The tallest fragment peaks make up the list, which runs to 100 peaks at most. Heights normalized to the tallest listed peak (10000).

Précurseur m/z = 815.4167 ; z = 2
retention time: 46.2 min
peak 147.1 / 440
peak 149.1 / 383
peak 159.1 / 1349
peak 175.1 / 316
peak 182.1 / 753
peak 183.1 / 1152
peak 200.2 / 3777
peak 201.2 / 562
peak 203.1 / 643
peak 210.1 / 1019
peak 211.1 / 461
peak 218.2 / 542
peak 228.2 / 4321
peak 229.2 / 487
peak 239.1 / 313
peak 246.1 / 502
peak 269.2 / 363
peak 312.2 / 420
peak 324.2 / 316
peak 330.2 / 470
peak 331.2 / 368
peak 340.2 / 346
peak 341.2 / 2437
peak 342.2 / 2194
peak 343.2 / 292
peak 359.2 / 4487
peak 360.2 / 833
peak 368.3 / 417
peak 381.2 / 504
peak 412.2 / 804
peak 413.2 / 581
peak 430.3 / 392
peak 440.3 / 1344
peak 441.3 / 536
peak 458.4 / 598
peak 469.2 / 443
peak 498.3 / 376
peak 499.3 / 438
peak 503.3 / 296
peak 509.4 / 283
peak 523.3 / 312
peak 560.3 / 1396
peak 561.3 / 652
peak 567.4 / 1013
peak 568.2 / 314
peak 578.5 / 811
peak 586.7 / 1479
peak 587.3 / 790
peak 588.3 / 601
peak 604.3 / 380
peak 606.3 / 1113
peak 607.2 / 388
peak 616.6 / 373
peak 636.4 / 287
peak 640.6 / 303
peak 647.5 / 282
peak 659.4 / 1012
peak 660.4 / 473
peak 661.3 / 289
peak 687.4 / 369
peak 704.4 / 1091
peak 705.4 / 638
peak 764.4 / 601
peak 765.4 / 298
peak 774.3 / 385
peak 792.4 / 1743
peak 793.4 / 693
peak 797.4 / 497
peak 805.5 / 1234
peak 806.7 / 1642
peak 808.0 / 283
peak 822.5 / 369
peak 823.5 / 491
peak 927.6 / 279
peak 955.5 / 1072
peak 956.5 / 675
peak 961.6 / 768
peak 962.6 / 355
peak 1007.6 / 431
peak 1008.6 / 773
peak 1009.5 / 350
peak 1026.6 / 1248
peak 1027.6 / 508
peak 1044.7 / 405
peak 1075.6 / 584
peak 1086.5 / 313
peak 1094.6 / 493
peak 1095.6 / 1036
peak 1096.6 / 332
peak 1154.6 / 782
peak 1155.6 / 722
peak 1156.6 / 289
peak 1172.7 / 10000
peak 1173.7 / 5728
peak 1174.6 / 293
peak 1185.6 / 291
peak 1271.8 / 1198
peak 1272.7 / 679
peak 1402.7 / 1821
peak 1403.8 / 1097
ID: QVMVPNGVTHWYAK (99%)
Calculated monoisotopic mass: 1628.8133 Da | Precursor mass error: +3.4 ppm | Intensity explained: 58% | Bond coverage: 11 of 13 | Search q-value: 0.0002 | Source protein: Acetyl-CoA carboxylase, putative (Tb08.10K10.720, Q57YR7) | Location: 1726-1739 | Taxon: Trypanosoma brucei | Residues the ladder does not order: Q1-V2, G7-V8
Assignments:
mz,ion
1172.7,y(10)
1173.7,y(10) iso1
359.2,b(3)
228.2,b(2)
200.2,a(2)
341.2,b(3)-H2O
1402.7,y(12)
806.7,parent-H2O++
586.7,y(10)++
159.1,immonium W
440.3,b(4)-H2O
805.5,y(6)
1271.8,y(11)
1403.8,y(12) iso1
704.4,y(5)
210.1,b(2)-H2O
567.4,y(4)
360.2,b(3) iso1
1154.6,y(10)-H2O
961.6,y(8)
1272.7,y(11) iso1
705.4,y(5) iso1
458.4,b(4)
1075.6,y(9)
218.2,y(2)
381.2,y(3)
147.1,y(1)
430.3,a(4)
687.4,y(5)-NH3
962.6,y(8) iso1
568.2,y(4) iso1

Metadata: The sample originates from Trypanosoma brucei. Experimental condition: strain: procyclic form 29-13; material: mitochondrial extract; extract: streptavidin pulldown of biotinylated proteins; genotype: RESC6-TurboID, RESC14 RNAi. Proteins were proteolysed with trypsin. Which instrument and fragmentation? Orbitrap Fusion Lumos and HCD. Expect fragment mass errors of up to 0.5 m/z.